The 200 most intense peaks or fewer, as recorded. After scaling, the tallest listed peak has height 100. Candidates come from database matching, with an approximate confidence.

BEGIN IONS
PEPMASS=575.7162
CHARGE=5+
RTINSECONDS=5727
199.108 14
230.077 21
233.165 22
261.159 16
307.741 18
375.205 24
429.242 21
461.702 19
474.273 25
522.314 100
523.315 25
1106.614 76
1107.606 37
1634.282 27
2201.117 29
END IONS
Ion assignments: int. DN = 230.08 | a(2) = 233.17 | b(2) = 261.16 | b(3) = 375.21 | b(4) = 474.27 | y(4) = 522.31 | y(4) 13C = 523.32 | y(9) = 1106.61 | y(9) 13C = 1107.61
Best match: IFNVVGESIDNLEPLKPSLTWPIHR
Probability: 0.60
Observed mass: 2873.545 Da

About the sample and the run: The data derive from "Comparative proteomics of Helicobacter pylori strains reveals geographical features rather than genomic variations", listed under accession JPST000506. Protease: trypsin.